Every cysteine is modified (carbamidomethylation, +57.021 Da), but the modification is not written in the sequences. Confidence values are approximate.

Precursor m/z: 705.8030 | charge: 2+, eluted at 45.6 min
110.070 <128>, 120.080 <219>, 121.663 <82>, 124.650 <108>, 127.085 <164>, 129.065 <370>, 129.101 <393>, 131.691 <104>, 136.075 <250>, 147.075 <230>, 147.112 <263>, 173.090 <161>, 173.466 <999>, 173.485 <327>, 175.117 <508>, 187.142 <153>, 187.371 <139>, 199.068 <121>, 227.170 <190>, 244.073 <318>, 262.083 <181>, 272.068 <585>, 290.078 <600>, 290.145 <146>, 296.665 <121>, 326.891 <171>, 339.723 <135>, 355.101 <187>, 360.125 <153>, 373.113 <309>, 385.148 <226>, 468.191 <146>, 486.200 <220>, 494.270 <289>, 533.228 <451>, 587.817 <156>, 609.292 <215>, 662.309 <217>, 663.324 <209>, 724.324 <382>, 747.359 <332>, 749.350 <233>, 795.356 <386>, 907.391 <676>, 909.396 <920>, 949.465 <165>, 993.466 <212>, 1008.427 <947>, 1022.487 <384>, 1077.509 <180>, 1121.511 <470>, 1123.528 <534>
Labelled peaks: y1 at 175.117; y2 at 290.145; y4 at 533.228; y6 at 747.359; y7 at 907.391; y8 at 1008.427; y9 at 1121.511; b2 at 290.078; b2-H2O at 272.068; b3-H2O at 385.148; b4-H2O at 486.200; a2 at 262.083
Candidate sequences:
1. ECLTCTLNEDR (99%)
Molecular formula: C54H91N17O23S2 | Error: -0.0 ppm | Explained intensity: 34% | Backbone bonds with an ion: 7 of 10 | From protein: Dipeptidyl peptidase 4 (H4Q32_000540, A0ABQ8LIM7) | Protein positions: 419-429 | Taxon: Labeo rohita | Order not fixed by the main ion series: E1-C2, T6-L7, N8-E9

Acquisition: Species sampled: Labeo rohita. Peptides were produced with trypsin as the protease. Setup: Orbitrap Fusion, HCD.